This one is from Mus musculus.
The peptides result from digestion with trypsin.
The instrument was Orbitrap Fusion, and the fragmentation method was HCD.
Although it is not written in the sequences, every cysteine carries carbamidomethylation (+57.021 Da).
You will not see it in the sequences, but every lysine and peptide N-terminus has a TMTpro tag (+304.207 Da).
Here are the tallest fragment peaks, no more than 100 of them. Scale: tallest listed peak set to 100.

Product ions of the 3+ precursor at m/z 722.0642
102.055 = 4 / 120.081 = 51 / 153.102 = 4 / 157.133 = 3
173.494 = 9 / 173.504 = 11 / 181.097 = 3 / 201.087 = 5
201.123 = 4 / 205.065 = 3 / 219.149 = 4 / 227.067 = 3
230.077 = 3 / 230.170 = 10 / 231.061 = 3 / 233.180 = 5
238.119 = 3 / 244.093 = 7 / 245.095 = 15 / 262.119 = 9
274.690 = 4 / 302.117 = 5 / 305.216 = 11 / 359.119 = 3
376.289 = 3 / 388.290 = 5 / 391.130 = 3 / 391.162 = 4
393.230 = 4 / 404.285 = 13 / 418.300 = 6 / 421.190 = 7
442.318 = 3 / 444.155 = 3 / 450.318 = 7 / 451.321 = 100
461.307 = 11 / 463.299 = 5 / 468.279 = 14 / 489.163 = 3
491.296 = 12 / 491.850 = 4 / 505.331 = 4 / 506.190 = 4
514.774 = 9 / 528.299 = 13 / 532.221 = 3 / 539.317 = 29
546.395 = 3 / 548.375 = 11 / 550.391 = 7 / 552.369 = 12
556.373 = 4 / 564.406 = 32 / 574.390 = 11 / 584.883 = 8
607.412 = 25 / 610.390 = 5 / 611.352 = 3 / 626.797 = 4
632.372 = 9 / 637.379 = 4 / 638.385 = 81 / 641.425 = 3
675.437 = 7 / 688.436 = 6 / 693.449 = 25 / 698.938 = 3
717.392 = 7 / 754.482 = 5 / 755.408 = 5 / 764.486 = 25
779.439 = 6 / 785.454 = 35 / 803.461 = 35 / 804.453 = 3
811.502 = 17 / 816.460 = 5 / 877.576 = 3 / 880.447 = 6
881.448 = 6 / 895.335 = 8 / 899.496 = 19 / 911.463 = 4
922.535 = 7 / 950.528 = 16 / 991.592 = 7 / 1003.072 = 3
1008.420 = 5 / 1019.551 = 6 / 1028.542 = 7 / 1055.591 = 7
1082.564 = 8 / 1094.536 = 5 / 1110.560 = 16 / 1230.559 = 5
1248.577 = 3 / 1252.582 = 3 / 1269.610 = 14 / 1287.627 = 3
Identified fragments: 451.321 is y1, 564.406 is y2, 693.449 is y3, 764.486 is y4, 877.576 is y5, 468.279 is b1, 539.317 is b2, 638.385 is b3, 785.454 is b4, 899.496 is b5, 1028.542 is b6, 1287.627 is b9, 546.395 is y2-H2O, 675.437 is y3-H2O, 1269.610 is b9-H2O, 610.390 is a3, 201.087 is internal AE, 201.123 is internal SL, 244.093 is internal NE, 262.119 is internal FN, 359.119 is internal NED, 391.162 is internal FNE, 506.190 is internal FNED, 102.055 is imm(E), 120.081 is imm(F), 305.216 is whole tag
Shortlist:
1. YAVFNEDGSLAELK 99%
Chemical formula: C86[13C]14H156N18[15N]4O30; Mass error: -0.1 ppm; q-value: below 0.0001; Residues whose order the peaks leave open: D7-S9